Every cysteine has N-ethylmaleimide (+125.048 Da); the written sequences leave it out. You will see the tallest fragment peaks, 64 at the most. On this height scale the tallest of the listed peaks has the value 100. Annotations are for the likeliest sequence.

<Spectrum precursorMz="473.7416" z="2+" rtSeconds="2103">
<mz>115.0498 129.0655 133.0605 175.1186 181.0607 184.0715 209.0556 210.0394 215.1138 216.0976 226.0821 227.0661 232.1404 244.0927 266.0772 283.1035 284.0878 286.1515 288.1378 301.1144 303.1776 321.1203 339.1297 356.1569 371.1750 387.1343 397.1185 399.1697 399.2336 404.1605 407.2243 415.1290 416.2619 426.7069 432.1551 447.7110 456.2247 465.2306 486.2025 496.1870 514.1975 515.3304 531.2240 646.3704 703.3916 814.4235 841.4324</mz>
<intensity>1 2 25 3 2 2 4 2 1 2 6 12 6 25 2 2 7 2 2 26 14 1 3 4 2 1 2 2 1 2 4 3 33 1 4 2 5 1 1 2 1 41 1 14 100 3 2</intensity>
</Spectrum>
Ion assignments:
ion	m/z
y1 +R	175.12
y2 +G	232.14
y3 +A	303.18
y4 +L	416.26
y5 +V	515.33
y6 +M	646.37
y7 +G	703.39
b2 +DQ	244.09
b3 +G	301.11
b4 +M	432.16
b5 +V	531.22
y2-NH3	215.11
y3-NH3	286.15
y4-NH3	399.23
y8-NH3	814.42
b2-H2O	226.08
b2-NH3	227.07
b3-H2O	283.10
b3-NH3	284.09
b4-NH3	415.13
b5-NH3	514.20
a2	216.10
a4	404.16
p-NH3^2	465.23
internal-AG	129.07
internal-GMV	288.14
Rank 1: DQGMVLAGR (confident, 99%)
Modifications: none
Chemical formula: C38H67N13O13S
Error: -1.6 ppm
Cleavages seen: 7 of 8
Observed mass: 945.469 Da
Order not shown by the fragments: D1-Q2

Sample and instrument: Organisms in this study: Yarrowia lipolytica and Rhodotorula toruloides. Sample conditions: strain: IFO0880; material: cells; method: label-free data-dependent acquisition, Orbitrap Fusion Lumos. The digestion used trypsin. Frag. method: HCD.